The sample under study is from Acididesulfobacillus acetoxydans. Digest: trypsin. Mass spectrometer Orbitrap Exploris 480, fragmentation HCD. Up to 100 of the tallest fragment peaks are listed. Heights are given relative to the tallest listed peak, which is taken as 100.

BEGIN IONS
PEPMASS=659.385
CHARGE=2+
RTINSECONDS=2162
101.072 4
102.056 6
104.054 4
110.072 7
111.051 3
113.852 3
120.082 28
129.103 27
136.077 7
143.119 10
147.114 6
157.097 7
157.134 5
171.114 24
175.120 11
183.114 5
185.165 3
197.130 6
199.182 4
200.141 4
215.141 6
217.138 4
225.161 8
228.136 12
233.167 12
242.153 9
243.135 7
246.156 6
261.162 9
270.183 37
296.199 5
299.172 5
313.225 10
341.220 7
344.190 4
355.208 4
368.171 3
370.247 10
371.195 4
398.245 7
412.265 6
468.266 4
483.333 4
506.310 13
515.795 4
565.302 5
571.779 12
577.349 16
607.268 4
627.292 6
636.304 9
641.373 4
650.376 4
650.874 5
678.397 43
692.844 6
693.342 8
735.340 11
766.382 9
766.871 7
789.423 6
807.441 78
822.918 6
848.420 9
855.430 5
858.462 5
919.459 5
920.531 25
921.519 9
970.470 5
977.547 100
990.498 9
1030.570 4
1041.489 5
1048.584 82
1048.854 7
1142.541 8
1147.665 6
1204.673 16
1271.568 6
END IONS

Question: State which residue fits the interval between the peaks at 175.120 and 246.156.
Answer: Delta = 71.036; match: alanine (A) (residue mass 71.037).

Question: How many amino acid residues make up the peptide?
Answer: It has 13 residues.

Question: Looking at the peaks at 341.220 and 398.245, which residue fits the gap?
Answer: A residue mass of 57.021, that of glycine (G), matches the observed gap of 57.025.

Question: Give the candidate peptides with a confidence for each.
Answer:
* LGVAGLETAFLAR	0.99

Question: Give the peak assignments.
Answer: 977.55 y9 | 1048.58 y10 | 807.44 y7 | 678.40 y6 | 270.18 b3 | 120.08 immonium F | 129.10 int GV-CO | 920.53 y8 | 171.11 b2 | 577.35 y5 | 1204.67 y12 | 506.31 y4 | 228.14 int GVA | 233.17 int FL-CO | 175.12 y1 | 370.25 a5 | 143.12 a2 | 313.23 a4 | 242.15 int AGL | 261.16 int FL | 243.14 int LE | 341.22 b4 | 157.10 int GV | 398.25 b5 | 102.06 immonium E | 215.14 int LE-CO | 246.16 y2 | 789.42 y7-H2O | 650.87 precursor-NH3^2 | 1030.57 y10-H2O | 650.38 precursor-H2O^2 | 371.20 int AGLE | 515.80 y10-H2O^2